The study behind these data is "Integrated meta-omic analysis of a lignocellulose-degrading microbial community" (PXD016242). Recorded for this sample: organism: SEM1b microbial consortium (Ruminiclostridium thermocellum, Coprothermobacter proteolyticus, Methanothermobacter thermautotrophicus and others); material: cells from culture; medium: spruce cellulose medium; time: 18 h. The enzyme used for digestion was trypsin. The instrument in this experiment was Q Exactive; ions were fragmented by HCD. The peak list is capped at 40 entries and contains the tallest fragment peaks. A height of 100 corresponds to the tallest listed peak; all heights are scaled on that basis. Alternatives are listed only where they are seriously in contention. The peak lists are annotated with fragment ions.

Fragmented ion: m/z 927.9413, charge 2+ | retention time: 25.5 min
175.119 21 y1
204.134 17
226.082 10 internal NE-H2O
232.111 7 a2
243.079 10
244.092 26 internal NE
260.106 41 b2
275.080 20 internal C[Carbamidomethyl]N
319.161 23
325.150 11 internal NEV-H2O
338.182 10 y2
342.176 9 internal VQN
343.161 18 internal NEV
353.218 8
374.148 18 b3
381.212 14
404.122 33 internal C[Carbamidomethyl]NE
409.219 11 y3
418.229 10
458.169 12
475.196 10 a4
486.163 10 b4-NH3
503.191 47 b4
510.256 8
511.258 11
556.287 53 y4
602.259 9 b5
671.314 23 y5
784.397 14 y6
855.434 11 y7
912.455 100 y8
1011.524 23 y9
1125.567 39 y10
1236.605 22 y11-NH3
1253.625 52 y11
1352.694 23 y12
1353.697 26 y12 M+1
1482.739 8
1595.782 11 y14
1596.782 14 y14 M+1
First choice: VC[Carbamidomethyl]NEVQNVGAIDFAYR
Estimated confidence: 0.99
Cleavages seen: 14 of 15 | Protein's organism: Acetivibrio thermocellus | Measured neutral mass: 1853.868 Da | Residues whose order the peaks leave open: V1-C2